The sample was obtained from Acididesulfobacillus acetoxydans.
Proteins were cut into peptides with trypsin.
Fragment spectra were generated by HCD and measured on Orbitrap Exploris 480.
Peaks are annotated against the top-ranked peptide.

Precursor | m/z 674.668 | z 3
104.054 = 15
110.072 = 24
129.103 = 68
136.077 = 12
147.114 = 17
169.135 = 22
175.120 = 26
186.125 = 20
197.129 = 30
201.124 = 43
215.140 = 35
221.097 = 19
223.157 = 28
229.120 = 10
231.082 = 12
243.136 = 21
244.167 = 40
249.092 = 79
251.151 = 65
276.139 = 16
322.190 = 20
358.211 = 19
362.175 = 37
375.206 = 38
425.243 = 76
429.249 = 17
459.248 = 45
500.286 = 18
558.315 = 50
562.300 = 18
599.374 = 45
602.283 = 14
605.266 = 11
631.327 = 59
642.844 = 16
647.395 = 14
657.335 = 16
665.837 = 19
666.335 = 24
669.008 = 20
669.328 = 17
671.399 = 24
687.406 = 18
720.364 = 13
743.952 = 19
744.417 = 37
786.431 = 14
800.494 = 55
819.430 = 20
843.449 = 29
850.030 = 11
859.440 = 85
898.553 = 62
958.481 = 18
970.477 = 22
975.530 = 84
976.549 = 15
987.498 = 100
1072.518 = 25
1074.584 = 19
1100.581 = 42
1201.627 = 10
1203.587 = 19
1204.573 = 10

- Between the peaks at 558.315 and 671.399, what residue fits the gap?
  Difference 113.084, in line with leucine or isoleucine (L/I) (residue mass 113.084).

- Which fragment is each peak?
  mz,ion
175.120,y1
322.190,y2
459.248,y3
558.315,y4
671.399,y5
786.431,y6
843.449,y7
958.481,y8
1072.518,y9
602.283,y10++
243.136,b2
720.364,b6
819.430,b7
215.140,a2
104.054,imm M
110.072,imm H
136.077,imm Y

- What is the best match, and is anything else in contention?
  LEGKEYVMNDGDIVHFR, probability 0.99

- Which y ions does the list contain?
  y1, y2, y3, y4, y5, y6, y7, y8, y9 and y10.

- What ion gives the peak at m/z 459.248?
  The signal at m/z 459.248 corresponds to y3, namely the last 3 residues (HFR), charge 1+.

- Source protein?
  Ribosome-binding ATPase YchF (ychF, A0A8S0WVQ8), residues 347 to 363.